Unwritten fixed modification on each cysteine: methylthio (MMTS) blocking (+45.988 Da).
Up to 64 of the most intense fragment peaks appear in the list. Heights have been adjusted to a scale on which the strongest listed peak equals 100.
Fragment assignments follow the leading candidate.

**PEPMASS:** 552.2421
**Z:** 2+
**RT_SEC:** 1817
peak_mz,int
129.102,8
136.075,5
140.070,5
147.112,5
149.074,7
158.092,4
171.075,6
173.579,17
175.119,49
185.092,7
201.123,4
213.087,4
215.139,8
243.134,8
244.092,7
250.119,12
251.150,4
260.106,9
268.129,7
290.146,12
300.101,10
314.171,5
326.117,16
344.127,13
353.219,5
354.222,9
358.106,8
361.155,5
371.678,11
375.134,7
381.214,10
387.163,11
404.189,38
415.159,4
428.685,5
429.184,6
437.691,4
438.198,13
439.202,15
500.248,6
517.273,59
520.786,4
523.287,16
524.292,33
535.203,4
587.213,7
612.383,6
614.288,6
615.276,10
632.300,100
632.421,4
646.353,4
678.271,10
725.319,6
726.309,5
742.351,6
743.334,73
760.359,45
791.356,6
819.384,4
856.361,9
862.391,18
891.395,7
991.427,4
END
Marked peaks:
175.12	y1
290.15	y2
404.19	y3
517.27	y4
632.30	y5
760.36	y6
891.40	y7
213.09	b2
344.13	b3
587.21	b5
158.09	y1-NH3
387.16	y3-NH3
500.25	y4-NH3
614.29	y5-H2O
615.28	y5-NH3
742.35	y6-H2O
743.33	y6-NH3
371.68	y6-H2O^2
437.69	y7-NH3^2
326.12	b3-H2O
185.09	a2
244.09	internal-QD
260.11	internal-MQ
361.16	internal-TMQ
375.13	internal-MQD
Assignment: [-17.0265]-QTMQDLNDR
Reliability: 99%
Alternative assignments: -
Modifications: cyclisation to pyroglutamate on the N-terminus; Molecular formula: C43H70N14O18S; Theoretical neutral mass: 1102.4713 Da; Matched intensity: 62%; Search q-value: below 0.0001; Protein match: Keratin, type I cytoskeletal 24 (Krt24, A1L317); Protein positions: 143-151; Organism: Mus musculus; Neutral mass: 1102.470 Da

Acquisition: The sample comes from Mus musculus. The sample: material: lacrimal gland; strain: NOR/LtJ (NOD-derived); health: Sjögren's disease model (dry eye); time: 38 weeks of age; extract: urea lysate, S-Trap tryptic digest. The peptides result from digestion with trypsin. Mass spectrometer: Orbitrap Fusion ETD. Fragmentation method: HCD.